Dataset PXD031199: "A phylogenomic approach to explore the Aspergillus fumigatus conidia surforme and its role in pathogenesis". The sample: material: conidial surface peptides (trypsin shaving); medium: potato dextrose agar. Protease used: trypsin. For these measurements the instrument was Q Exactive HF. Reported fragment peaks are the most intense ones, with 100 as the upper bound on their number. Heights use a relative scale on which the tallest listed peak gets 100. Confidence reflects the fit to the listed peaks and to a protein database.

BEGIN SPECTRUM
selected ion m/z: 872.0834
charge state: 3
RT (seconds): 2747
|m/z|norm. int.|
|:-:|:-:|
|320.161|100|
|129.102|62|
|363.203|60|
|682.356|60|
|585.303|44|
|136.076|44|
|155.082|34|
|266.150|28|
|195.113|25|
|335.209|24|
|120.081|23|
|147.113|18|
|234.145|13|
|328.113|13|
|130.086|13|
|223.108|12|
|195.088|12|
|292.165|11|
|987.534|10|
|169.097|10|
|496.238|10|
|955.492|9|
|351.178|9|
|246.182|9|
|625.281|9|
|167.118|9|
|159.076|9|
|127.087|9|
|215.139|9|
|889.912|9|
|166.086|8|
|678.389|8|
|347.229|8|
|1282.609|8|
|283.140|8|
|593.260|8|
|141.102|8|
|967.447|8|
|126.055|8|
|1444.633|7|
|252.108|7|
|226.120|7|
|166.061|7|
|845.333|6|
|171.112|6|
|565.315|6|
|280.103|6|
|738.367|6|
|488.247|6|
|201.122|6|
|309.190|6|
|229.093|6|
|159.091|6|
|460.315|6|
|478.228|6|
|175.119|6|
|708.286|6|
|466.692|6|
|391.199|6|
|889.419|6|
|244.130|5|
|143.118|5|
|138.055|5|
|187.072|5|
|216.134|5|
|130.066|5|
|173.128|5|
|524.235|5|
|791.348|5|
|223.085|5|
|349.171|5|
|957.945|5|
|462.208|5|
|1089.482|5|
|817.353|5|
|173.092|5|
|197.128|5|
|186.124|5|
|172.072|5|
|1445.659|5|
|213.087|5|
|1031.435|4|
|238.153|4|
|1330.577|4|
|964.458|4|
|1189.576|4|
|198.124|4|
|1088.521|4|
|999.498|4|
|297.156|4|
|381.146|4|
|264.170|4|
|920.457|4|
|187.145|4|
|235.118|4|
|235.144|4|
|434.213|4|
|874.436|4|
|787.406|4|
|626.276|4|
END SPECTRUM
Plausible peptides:
1. DAYKDDHSVGIENHITHPPPAPGF, near certain, 99%
Modified residues: none
Formula: C117H168N32O37
Monoisotopic mass: 2613.2248 Da
Explained intensity: 47%
Backbone bonds with an ion: 18 of 23
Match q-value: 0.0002
Source protein: GPI anchored protein, putative (AFUA_4G09600, Q4WPK6)
Specificity: one end was not made by the enzyme
Residues whose order the peaks leave open: D1-A2, Y3-K4, G10-E12, T16-H17
Marked peaks:
  166.086 y1
  223.108 y2
  320.161 y3
  391.199 y4
  488.247 y5
  585.303 y6
  682.356 y7
  920.457 y9
  187.072 b2
  478.228 b4
  593.260 b5
  708.286 b6
  845.333 b7
  466.692 b8²⁺
  1031.435 b9
  1330.577 b12
  1444.633 b13
  791.348 b14²⁺
  889.419 b16-H2O²⁺
  889.912 b16-NH3²⁺
  957.945 b17-H2O²⁺
  159.076 a2
  817.353 a7
  226.120 int. APG
  244.130 int. SVG
  266.150 int. PPA
  292.165 int. PPP
  363.203 int. AYK
  120.081 imm. F
  136.076 imm. Y